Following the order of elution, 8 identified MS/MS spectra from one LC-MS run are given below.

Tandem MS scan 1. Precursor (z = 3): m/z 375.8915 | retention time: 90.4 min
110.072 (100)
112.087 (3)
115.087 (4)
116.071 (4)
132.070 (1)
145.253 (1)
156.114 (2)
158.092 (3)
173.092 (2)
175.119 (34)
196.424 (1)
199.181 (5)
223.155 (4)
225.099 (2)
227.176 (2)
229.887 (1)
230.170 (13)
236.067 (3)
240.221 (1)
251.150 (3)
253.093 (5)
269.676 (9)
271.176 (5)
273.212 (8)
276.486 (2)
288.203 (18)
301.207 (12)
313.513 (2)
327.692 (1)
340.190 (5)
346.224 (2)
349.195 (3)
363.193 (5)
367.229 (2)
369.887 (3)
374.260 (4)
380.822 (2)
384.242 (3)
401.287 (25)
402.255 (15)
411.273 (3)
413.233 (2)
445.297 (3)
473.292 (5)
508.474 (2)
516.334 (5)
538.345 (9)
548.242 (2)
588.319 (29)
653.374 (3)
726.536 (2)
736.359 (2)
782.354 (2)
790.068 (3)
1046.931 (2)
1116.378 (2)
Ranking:
- [+229.1629]-ATADHLLR (0.99)
Peak annotations:
H immonium	110.072
R-NH3 immonium	112.087
y1-NH3	158.092
int(TA)	173.092
y1	175.119
int(LL-CO)	199.181
int(HL-CO)	223.155
int(DH-CO)	225.099
int(LL)	227.176
tag ion	230.170
int(HL)	251.150
int(DH)	253.093
y4(2+)	269.676
y2-NH3	271.176
a1	273.212
y2	288.203
b1	301.207
b5(2+)	363.193
p-H2O(3+)	369.887
a2	374.260
b2-H2O	384.242
y3	401.287
b2	402.255
y7(2+)	413.233
a3	445.297
b3	473.292
y4	538.345
b4	588.319
y5	653.374

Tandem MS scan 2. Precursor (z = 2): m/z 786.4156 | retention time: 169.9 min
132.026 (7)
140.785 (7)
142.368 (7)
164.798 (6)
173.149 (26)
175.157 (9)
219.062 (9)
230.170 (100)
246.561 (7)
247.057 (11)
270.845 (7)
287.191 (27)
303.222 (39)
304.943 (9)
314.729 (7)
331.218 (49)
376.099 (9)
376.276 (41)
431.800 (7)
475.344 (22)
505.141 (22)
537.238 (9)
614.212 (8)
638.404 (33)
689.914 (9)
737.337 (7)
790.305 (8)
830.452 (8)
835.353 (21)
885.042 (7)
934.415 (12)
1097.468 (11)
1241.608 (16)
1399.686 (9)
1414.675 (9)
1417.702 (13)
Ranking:
- [+229.1629]-TPC[+45.9877]EEVYVK[+229.1629] (0.99)
Peak annotations:
int(PC[+45.9877]-CO)	219.062
tag ion	230.170
int(PC[+45.9877])	247.057
a1	303.222
b1	331.218
int(PC[+45.9877]E)	376.099
y1	376.276
y2	475.344
int(PC[+45.9877]EE)	505.141
y3	638.404
b5	835.353
b6	934.415
b7	1097.468
y8	1241.608

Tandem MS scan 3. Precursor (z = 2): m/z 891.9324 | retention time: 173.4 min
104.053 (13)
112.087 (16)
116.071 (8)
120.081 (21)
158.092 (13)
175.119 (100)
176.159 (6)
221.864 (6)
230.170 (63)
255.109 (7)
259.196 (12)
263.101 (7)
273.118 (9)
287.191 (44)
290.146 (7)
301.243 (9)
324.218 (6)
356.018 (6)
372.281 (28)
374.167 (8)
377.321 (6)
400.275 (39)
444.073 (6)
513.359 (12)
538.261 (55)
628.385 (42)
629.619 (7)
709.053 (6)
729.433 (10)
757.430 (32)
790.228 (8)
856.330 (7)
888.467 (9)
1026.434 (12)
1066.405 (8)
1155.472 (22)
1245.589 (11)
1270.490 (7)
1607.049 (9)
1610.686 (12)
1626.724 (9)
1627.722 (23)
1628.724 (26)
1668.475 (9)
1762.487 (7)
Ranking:
- [+229.1629]-GLIDEMNQDFTDR (0.99)
Peak annotations:
M immonium	104.053
R-NH3 immonium	112.087
F immonium	120.081
y1-NH3	158.092
y1	175.119
tag ion	230.170
a1	259.196
int(DF)	263.101
y2-NH3	273.118
b1	287.191
y2	290.146
a2	372.281
y3-NH3	374.167
b2	400.275
b3	513.359
y4	538.261
b4	628.385
a5	729.433
b5	757.430
b6	888.467
y8	1026.434
y9	1155.472
b9	1245.589
y10	1270.490

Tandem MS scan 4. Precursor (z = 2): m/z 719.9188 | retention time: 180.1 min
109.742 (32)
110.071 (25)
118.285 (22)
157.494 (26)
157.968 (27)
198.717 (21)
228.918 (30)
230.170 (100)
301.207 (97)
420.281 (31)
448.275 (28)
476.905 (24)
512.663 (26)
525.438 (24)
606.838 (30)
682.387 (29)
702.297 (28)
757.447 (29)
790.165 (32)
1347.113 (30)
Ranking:
- [+229.1629]-AFPHFFSK[+229.1629] (0.90)
Peak annotations:
H immonium	110.071
tag ion	230.170
b1	301.207
a2	420.281
b2	448.275
b4	682.387
y4	757.447

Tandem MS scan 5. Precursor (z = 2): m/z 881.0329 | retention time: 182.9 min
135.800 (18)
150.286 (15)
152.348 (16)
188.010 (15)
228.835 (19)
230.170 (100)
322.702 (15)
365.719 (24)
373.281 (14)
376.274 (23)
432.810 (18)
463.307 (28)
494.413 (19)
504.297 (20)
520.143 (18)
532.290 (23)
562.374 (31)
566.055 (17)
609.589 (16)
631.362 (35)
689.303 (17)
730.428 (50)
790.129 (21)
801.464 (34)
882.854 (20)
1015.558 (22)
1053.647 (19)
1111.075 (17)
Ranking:
- [+229.1629]-TNSVVAVDLAVSK[+229.1629] (0.99)
Peak annotations:
tag ion	230.170
y1	376.274
y2	463.307
a3	504.297
b3	532.290
y3	562.374
b4	631.362
b5	730.428
b6	801.464
b8	1015.558

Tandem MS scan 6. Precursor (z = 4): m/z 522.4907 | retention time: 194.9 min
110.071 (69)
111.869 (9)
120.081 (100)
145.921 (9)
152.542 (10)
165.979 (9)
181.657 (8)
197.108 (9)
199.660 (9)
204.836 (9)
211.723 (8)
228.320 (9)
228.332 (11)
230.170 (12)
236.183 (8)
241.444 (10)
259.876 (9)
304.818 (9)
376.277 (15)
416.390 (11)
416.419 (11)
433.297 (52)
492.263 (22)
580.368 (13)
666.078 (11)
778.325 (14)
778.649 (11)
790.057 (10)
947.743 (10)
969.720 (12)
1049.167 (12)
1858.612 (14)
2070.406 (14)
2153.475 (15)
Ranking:
- [+229.1629]-FDC[+45.9877]HHC[+45.9877]NESLFGK[+229.1629] (0.90)
Peak annotations:
H immonium	110.071
F immonium	120.081
tag ion	230.170
y1	376.277
y2	433.297
b2	492.263
y3	580.368
b4	778.325

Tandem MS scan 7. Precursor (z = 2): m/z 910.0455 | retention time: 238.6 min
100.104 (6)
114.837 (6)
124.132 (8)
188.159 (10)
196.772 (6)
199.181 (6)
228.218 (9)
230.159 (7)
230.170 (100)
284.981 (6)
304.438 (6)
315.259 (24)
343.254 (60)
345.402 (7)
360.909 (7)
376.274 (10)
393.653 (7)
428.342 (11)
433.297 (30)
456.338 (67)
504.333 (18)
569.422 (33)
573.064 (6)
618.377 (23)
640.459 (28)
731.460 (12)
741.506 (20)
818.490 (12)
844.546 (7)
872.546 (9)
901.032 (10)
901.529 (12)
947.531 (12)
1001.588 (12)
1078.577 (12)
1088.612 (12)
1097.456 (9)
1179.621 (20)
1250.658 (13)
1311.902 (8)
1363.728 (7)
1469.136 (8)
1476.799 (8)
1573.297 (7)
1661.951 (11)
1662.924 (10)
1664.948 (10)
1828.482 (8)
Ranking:
- [+229.1629]-LLLATMESLNAGK[+229.1629] (0.99)
Peak annotations:
tag ion	230.170
a1	315.259
b1	343.254
y1	376.274
a2	428.342
y2	433.297
b2	456.338
y3	504.333
b3	569.422
y4	618.377
b4	640.459
y5	731.460
b5	741.506
y6	818.490
a6	844.546
b6	872.546
p-H2O(2+)	901.032
p-NH3(2+)	901.529
y7	947.531
b7	1001.588
y8	1078.577
b8	1088.612
y9	1179.621
y10	1250.658
y11	1363.728

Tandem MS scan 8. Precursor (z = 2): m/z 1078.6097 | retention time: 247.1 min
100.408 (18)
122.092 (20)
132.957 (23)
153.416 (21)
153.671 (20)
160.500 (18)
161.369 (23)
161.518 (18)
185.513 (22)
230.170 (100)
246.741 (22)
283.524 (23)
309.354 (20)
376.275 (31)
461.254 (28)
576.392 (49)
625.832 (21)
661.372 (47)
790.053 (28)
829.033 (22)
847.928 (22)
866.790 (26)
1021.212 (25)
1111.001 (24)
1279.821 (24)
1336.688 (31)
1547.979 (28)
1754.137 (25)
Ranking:
- [+229.1629]-SGSLSLTQFADMISLK[+229.1629] (0.90)
Peak annotations:
tag ion	230.170
y1	376.275
b3	461.254
y3	576.392
b5	661.372
b11	1336.688

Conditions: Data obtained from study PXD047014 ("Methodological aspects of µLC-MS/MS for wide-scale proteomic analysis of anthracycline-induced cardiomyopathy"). Species of origin: Oryctolagus cuniculus. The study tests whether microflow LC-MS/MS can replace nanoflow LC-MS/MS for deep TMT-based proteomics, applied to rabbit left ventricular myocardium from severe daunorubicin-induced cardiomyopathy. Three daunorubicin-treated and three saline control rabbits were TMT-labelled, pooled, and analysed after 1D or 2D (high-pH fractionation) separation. Recorded for this sample: strain: New Zealand White; material: left ventricular myocardium; tmt channels: daunorubicin-treated and saline control, 3 animals each. Proteolysis was carried out with trypsin. Mass spectrometer: Q Exactive. Fragmentation method: HCD.